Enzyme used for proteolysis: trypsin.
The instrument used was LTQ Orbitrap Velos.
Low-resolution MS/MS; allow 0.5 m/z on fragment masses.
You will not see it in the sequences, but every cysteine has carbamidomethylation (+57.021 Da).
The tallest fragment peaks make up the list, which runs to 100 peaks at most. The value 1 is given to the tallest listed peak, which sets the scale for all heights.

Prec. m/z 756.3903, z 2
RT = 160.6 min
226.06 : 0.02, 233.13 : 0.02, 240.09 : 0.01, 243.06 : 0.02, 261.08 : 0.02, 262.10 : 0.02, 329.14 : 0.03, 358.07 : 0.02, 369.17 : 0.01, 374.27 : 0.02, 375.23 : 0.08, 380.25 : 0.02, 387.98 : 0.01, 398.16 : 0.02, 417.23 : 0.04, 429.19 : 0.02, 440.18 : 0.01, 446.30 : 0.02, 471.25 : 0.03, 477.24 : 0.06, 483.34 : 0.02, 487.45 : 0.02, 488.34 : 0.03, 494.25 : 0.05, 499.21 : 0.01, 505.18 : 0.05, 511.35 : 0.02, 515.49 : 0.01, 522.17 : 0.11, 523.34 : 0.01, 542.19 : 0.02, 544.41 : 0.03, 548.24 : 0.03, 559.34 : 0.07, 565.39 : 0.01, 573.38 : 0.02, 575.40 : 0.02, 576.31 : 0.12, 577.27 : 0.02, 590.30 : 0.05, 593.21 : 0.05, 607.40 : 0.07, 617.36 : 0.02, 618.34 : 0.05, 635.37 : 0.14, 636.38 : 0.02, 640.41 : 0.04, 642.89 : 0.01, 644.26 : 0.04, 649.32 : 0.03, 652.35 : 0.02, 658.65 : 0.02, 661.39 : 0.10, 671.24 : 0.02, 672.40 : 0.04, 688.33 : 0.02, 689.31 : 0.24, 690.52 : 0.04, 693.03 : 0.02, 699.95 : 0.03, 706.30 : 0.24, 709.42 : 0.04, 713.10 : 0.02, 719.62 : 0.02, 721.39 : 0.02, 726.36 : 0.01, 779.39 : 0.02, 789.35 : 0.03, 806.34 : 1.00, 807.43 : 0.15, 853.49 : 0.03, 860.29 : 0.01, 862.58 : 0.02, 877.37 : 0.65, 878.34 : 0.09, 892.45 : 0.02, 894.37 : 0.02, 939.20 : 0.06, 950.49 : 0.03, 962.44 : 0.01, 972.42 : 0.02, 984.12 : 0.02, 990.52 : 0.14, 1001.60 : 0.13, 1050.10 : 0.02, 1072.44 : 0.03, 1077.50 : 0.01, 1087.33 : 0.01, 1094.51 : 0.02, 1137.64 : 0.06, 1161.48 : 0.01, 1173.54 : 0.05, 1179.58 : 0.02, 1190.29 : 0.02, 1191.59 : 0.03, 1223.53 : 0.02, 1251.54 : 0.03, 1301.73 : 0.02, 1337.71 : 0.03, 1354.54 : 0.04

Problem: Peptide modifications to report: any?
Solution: None to report.

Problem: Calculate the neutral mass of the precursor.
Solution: 1510.766 Da. Working: subtract the proton mass 1.00728 from the m/z, then multiply by 2.

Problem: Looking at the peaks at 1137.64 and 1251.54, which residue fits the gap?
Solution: Observed 113.90, residue mass 114.04, matched to asparagine (N).

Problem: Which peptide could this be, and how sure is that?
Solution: IFNFLAPYEQNR (0.99)

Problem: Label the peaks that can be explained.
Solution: 806.34 = y6, 877.37 = y7, 706.30 = b6, 689.31 = b6-17, 807.43 = y6+i, 635.37 = b5, 990.52 = y8, 522.17 = b4, 878.34 = y7+i, 375.23 = b3, 607.40 = a5, 1137.64 = y9, 494.25 = a4, 505.18 = b4-17, 618.34 = b5-17, 709.42 = y5, 417.23 = y3, 1251.54 = y10, 699.95 = y11^2, 1337.71 = b11, 789.35 = y6-17, 688.33 = b6-18, 261.08 = b2, 358.07 = b3-17, 636.38 = b5+i, 523.34 = b4+i

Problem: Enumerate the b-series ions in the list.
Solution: b2, b3, b4, b5, b6 and b11.